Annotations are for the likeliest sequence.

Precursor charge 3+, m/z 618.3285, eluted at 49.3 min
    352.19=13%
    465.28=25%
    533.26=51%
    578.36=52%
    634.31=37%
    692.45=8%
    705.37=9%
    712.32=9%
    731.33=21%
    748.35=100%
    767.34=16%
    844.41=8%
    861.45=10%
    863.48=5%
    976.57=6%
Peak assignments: 533.26 is y5, 634.31 is y6, 748.35 is y7, 352.19 is b3, 465.28 is b4, 578.36 is b5, 731.33 is y7-NH3, 844.41 is y8-NH3
Proposed sequence: HTLLILDWINTTAGER [90%]
PTMs: none
Chemical formula: C83H133N23O25
Theoretical neutral mass: 1851.9843 Da
Share of listed intensity explained: 83%
Protein: Laccase BP76 (A0A0S3AND7)
Precursor neutral mass: 1851.964 Da
Stretches of unproven order: H1-L3, L6-I9, T12-R16

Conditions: The sample comes from Neocapritermes taracua. The study determines the structure of the native blue laccase BP76 that termite workers store externally for suicidal colony defence. A single LC-MS/MS run of digested purified protein was used to characterise the modification product of a K189–C292 crosslink and to confirm suspected sequence mutations. Enzyme: trypsin. Spectra were acquired on timsTOF SCP.